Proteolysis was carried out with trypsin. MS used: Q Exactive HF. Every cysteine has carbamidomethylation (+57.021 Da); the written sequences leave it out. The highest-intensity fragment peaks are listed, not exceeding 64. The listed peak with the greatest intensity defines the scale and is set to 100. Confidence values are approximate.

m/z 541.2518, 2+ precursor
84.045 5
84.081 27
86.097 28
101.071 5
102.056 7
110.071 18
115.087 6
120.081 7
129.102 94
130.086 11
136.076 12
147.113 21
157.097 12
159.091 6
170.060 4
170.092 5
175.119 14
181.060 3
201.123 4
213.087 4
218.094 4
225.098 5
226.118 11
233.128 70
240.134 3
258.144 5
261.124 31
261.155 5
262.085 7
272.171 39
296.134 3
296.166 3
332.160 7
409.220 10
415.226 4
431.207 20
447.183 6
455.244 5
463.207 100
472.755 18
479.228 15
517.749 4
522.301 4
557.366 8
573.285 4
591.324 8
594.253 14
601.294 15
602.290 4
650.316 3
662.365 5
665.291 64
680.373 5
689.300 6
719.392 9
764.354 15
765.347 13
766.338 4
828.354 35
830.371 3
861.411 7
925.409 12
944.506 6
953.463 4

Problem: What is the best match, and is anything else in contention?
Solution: GVPYADAM[Oxidation]NK, probability 99%

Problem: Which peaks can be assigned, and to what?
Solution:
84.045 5 unknown
84.081 27 immonium K-NH3
86.097 28 unknown
101.071 5 unknown
102.056 7 unknown
110.071 18 unknown
115.087 6 unknown
120.081 7 unknown
129.102 94 a2
130.086 11 y1-NH3
136.076 12 immonium Y
147.113 21 y1
157.097 12 b2
159.091 6 unknown
170.060 4 unknown
170.092 5 unknown
175.119 14 unknown
181.060 3 unknown
201.123 4 unknown
213.087 4 unknown
218.094 4 unknown
225.098 5 unknown
226.118 11 unknown
233.128 70 internal PY-CO
240.134 3 unknown
258.144 5 unknown
261.124 31 internal PY
261.155 5 y2
262.085 7 internal M[Oxidation]N
272.171 39 unknown
296.134 3 unknown
296.166 3 unknown
332.160 7 internal PYA
409.220 10 unknown
415.226 4 y4-CH4SO
431.207 20 y8-CH4SO++
447.183 6 unknown
455.244 5 unknown
463.207 100 y8++
472.755 18 unknown
479.228 15 y4
517.749 4 unknown
522.301 4 unknown
557.366 8 unknown
573.285 4 unknown
591.324 8 unknown
594.253 14 y5
601.294 15 y6-CH4SO
602.290 4 unknown
650.316 3 unknown
662.365 5 unknown
665.291 64 y6
680.373 5 unknown
689.300 6 unknown
719.392 9 unknown
764.354 15 y7-CH4SO
765.347 13 unknown
766.338 4 unknown
828.354 35 y7
830.371 3 unknown
861.411 7 y8-CH4SO
925.409 12 y8
944.506 6 unknown
953.463 4 unknown

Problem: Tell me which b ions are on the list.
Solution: b2.

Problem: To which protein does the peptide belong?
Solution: C2 domain-containing protein (A0A7M7IM20), residues 248 to 257 (other genes whose proteins hold it: 7).

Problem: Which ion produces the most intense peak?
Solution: Assignment for m/z 463.207: y8++, i.e. the last 8 residues (PYADAMNK), charge 2+.

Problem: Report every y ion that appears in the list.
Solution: y1, y2, y4, y5, y6, y7 and y8.